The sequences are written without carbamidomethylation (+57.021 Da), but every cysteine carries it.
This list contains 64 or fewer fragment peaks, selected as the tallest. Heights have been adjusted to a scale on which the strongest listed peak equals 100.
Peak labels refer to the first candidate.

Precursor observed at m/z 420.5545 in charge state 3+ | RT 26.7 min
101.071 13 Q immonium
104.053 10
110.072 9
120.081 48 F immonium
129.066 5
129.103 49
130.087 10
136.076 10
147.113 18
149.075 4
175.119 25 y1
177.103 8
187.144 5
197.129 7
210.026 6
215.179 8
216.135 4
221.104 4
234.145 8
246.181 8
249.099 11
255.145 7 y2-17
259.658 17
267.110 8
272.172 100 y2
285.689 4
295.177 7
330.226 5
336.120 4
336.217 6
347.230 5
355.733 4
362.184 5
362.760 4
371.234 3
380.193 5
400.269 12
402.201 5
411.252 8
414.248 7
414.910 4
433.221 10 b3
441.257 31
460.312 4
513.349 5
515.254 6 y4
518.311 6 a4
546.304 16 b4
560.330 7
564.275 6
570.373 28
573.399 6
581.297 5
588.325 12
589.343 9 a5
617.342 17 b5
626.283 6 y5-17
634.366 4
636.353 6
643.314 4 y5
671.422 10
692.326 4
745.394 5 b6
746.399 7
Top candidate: FREIAQQDPR
Match probability: 0.99
Formula: C54H86N18O17
Precursor error: -0.1 ppm
Intensity explained: 39%
Backbone bonds with an ion: 6 of 9
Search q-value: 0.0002
Precursor neutral mass: 1258.642 Da
Probably mixed in: RVGQFTGIKPR (3+), giving 400.269 -> y3; 441.257 -> b4; 513.349 -> y4; 570.373 -> y5; 588.325 -> b5; 671.422 -> y6; 746.399 -> b7

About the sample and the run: Proteolysis was carried out with trypsin. Instrument: Q Exactive HF-X, HCD.